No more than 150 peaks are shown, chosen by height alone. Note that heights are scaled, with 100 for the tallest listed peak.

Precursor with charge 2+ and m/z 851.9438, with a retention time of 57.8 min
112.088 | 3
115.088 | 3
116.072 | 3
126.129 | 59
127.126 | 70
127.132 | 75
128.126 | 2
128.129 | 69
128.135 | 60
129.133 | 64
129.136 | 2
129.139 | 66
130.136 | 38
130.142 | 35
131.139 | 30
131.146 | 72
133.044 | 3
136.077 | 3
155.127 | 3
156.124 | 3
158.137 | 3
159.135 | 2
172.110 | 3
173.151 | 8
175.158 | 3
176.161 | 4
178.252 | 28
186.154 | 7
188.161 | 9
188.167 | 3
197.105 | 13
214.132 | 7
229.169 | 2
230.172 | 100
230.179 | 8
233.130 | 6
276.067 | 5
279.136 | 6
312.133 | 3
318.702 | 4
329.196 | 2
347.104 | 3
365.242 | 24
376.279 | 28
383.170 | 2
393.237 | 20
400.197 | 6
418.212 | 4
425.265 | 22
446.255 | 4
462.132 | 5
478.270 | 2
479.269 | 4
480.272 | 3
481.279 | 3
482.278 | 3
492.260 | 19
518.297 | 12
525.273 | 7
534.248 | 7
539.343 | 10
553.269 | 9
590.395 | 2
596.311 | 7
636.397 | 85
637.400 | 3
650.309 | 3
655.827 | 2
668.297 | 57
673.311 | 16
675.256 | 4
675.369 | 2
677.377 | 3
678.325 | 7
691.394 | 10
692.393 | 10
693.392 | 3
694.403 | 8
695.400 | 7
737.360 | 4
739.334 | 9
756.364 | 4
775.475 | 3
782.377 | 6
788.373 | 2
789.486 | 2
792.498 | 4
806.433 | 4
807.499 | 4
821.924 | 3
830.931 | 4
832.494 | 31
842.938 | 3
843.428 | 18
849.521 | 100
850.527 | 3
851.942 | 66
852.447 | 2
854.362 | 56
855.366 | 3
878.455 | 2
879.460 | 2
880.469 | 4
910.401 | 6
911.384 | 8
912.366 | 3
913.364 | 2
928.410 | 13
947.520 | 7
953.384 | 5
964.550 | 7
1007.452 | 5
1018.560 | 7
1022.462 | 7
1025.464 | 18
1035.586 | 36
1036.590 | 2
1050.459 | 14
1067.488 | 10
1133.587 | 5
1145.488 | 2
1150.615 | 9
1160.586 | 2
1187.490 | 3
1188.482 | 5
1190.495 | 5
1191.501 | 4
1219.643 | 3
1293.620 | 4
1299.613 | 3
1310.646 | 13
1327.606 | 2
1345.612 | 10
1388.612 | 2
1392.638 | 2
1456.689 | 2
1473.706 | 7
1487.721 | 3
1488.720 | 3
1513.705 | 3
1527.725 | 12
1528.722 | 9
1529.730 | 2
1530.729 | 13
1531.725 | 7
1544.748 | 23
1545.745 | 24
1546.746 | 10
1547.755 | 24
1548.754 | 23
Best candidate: (+229.16)-YC(+57.02)DAN(+0.98)GRPYK(+229.16) - firm, 99%
PTMs: a TMT 6/10/11-plex tag on the N-terminus, carbamidomethylation on C2, deamidation on N5 and a TMT 6/10/11-plex tag on K10 | Mass error: +10.6 ppm | Cleavages seen: 9 of 9 | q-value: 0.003 | From protein: Peptidoglycan-binding LysM (Dhaf_2242, B8FSR2) | Protein positions: 266-275 | Observed mass: 1701.873 Da | Residues the ladder does not order: none
Interpreted peaks:
m/z 112.088: imm(R-NH3)
m/z 126.129: reporter
m/z 127.126: reporter
m/z 127.132: reporter
m/z 128.126: reporter
m/z 128.129: reporter
m/z 128.135: reporter
m/z 129.133: reporter
m/z 129.136: reporter
m/z 129.139: reporter
m/z 130.136: reporter
m/z 130.142: reporter
m/z 131.139: reporter
m/z 131.146: reporter
m/z 133.044: imm(C(cam))
m/z 136.077: imm(Y)
m/z 214.132: internal GR
m/z 230.172: cleaved tag
m/z 276.067: internal C(+57.02)D
m/z 347.104: internal C(+57.02)DA
m/z 365.242: a(1)
m/z 376.279: y(1)
m/z 393.237: b(1)
m/z 400.197: internal AN(+0.98)GR
m/z 425.265: y(5)++
m/z 462.132: internal C(+57.02)DAN(+0.98)
m/z 518.297: y(7)++
m/z 525.273: a(2)
m/z 534.248: b(7)++
m/z 539.343: y(2)
m/z 553.269: b(2)
m/z 636.397: y(3)
m/z 637.400: y(3) M+1
m/z 655.827: y(9)++
m/z 668.297: b(3)
m/z 739.334: b(4)
m/z 775.475: y(4)-NH3
m/z 792.498: y(4)
m/z 832.494: y(5)-NH3
m/z 842.938: prec-H2O++
m/z 843.428: prec-NH3++
m/z 849.521: y(5)
m/z 850.527: y(5) M+1
m/z 851.942: prec++
m/z 852.447: prec++ M+1
m/z 854.362: b(5)
m/z 855.366: b(5) M+1
m/z 911.384: b(6)
m/z 947.520: y(6)-NH3
m/z 964.550: y(6)
m/z 1018.560: y(7)-NH3
m/z 1035.586: y(7)
m/z 1036.590: y(7) M+1
m/z 1050.459: b(7)-NH3
m/z 1067.488: b(7)
m/z 1133.587: y(8)-NH3
m/z 1150.615: y(8)
m/z 1293.620: y(9)-NH3
m/z 1299.613: a(9)
m/z 1310.646: y(9)
m/z 1327.606: b(9)

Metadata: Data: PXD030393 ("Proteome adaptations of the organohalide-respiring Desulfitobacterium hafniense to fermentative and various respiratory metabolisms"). The sample material stems from Desulfitobacterium hafniense DCB-2. Conditions of this sample: strain: DCB-2; material: cells; extract: OFF-Gel peptide fraction; fraction: 06. Digestion of the proteins employed trypsin. Instrument: Orbitrap Fusion Lumos; fragmentation: HCD.